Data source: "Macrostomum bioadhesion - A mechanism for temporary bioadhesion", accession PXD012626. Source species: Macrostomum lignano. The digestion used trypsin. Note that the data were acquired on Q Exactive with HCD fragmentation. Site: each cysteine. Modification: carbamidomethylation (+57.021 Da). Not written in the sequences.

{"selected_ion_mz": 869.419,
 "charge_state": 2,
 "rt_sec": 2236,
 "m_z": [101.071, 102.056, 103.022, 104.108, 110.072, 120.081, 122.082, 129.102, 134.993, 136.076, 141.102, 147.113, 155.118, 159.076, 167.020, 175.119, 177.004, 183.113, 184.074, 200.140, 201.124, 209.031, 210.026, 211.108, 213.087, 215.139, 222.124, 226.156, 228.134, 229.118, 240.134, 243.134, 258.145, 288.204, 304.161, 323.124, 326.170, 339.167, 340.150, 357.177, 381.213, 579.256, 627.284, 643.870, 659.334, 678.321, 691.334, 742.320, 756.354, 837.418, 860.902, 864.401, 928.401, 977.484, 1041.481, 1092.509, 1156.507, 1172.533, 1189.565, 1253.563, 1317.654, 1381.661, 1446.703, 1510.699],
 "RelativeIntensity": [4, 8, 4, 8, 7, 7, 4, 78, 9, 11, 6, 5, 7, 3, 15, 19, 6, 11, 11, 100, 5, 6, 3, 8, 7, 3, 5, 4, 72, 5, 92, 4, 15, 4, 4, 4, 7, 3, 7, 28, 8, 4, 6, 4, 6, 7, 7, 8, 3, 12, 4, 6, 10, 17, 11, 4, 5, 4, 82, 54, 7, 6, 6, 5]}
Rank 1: NIEKPDLWYQM[+15.9949]ER
Probability: 99%
Runners-up: none
Calculated monoisotopic mass: 1736.8192 Da
Cleavages seen: 10 of 12
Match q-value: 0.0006
Residues whose order the peaks leave open: N1-I2, Q10-M11
Ions assigned: 101.071 imm. Q; 102.056 imm. E; 136.076 imm. Y; 175.119 y1; 200.140 a2; 201.124 int(DL-CO); 211.108 b2-NH3; 213.087 int(PD); 215.139 int(IE-CO); 226.156 int(KP); 228.134 b2; 229.118 int(DL); 240.134 int(EK-H2O); 243.134 int(IE); 258.145 int(EK); 304.161 y2; 326.170 int(PDL); 339.167 b3-H2O; 340.150 b3-NH3; 357.177 b3; 579.256 y4; 627.284 y9^2+; 659.334 y10-CH4SO^2+; 678.321 y5-CH4SO; 691.334 y10^2+; 742.320 y5; 837.418 p-CH4SO^2+; 860.902 p-NH3^2+; 864.401 y6-CH4SO; 928.401 y6; 977.484 y7-CH4SO; 1041.481 y7; 1092.509 y8-CH4SO; 1156.507 y8; 1189.565 y9-CH4SO; 1253.563 y9; 1317.654 y10-CH4SO; 1381.661 y10; 1446.703 y11-CH4SO; 1510.699 y11